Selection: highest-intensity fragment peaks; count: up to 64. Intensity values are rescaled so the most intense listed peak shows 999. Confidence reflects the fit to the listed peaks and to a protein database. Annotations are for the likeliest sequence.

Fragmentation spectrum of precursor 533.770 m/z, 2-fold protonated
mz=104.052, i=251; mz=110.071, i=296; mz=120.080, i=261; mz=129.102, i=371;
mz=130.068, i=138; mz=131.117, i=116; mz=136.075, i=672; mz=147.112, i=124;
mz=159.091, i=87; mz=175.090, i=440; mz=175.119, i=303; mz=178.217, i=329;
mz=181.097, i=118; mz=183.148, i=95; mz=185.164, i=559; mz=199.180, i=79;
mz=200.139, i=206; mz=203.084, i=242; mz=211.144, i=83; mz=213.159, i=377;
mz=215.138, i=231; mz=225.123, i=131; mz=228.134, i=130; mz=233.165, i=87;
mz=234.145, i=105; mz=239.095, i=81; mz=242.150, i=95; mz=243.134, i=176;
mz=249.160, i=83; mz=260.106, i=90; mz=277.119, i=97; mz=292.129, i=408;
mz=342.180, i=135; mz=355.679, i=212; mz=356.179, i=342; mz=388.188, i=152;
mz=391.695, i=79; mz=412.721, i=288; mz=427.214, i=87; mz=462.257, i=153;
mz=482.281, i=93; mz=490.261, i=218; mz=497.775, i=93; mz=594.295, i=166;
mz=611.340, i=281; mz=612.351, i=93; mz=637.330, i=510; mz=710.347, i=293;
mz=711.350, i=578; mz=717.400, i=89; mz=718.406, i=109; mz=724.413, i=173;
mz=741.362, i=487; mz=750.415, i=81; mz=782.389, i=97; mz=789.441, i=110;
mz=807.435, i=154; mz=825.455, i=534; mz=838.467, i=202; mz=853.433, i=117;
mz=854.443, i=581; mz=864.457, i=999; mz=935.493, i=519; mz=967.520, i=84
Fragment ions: 104.052 (imm M), 120.080 (imm F), 175.090 (a2+), 175.119 (y1+), 203.084 (b2+), 228.134 (internal-GGL), 260.106 (b3+), 490.261 (y4+), 637.330 (y5+), 750.415 (y6+), 807.435 (y7+), 864.457 (y8+), 935.493 (y9+)
Likeliest peptide: MAGGLFSIDR [99%]
PTMs: none | Formula: C46H75N13O14S | Monoisotopic mass: 1065.5277 Da | Intensity explained: 28% | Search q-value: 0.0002 | Precursor neutral mass: 1065.525 Da | Peptide ends: one end was not made by the enzyme

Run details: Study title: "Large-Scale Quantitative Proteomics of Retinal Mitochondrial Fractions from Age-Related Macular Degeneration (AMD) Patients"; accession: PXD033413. Taxonomy: Homo sapiens. Sample details: material: retinal pigment epithelium, organelle-enriched fraction; clinical group: early AMD (Minnesota Grading System stage 2). The protease here was trypsin. The measurements were made on Orbitrap Fusion Lumos.